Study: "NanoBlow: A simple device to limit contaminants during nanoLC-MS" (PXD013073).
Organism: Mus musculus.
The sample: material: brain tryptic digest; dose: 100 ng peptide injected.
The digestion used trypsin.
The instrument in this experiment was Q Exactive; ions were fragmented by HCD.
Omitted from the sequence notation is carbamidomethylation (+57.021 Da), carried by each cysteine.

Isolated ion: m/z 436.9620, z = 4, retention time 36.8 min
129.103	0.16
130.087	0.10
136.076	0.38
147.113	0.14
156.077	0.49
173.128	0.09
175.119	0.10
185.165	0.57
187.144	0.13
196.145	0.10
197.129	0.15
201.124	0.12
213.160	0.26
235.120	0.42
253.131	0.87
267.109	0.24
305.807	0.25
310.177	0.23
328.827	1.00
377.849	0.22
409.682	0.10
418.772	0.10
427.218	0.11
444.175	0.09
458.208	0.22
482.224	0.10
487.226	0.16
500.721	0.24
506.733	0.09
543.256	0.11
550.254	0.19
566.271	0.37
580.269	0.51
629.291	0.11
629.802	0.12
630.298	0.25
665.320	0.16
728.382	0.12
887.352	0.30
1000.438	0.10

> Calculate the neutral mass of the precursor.
1743.819 Da; that is (m/z − 1.00728) times 4.

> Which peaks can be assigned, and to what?
156.077 [y1 +H], 253.131 [y2 +P], 487.226 [y4 +AY], 267.109 [b2 +HE], 409.682 [b6^2+], 458.208 [b7^2+ +P], 305.807 [b7^3+], 506.733 [b8^2+ +P], 580.269 [b9^2+ +F], 629.802 [b10^2+ +V], 665.320 [b11^2+ +A], 235.120 [y2-18], 136.076 [Imm-Y]

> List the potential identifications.
HEEHERPPFVAYPH [99%]

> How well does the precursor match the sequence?
Calculated m/z 436.9602 implies an error of +4.1 ppm.

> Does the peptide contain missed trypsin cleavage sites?
Count: 0.